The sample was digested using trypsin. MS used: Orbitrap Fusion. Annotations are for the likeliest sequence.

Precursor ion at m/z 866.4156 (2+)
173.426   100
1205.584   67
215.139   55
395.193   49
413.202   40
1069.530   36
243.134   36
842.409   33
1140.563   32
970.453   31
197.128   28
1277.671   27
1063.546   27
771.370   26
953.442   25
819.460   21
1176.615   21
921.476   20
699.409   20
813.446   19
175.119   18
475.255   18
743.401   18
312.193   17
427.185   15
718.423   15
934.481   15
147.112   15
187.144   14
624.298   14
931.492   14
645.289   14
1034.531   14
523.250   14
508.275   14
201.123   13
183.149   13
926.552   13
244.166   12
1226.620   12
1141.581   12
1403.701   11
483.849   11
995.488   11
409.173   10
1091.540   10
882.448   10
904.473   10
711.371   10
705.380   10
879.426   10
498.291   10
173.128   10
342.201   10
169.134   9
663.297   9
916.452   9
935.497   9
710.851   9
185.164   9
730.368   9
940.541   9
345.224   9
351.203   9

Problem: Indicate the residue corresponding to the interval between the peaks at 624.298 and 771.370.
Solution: The spacing of 147.072 matches phenylalanine (F), whose residue mass is 147.068.

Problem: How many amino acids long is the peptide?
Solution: 16 residues.

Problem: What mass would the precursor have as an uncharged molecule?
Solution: Computed: 1730.817 Da. Method: (m/z − 1.00728) × 2.

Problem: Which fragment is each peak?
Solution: y1 at 147.112; a2 at 215.139; b2 at 243.134; y3 at 351.203; b4-H2O at 427.185; y5 at 523.250; y6 at 624.298; b6-H2O at 645.289; b6 at 663.297; y7 at 771.370; y8 at 842.409; y9-NH3 at 953.442; y9 at 970.453; y10 at 1069.530; y11 at 1140.563

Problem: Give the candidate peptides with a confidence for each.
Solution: EISDFAVQAFTGN[+0.9840]GFK
Estimated confidence: 95%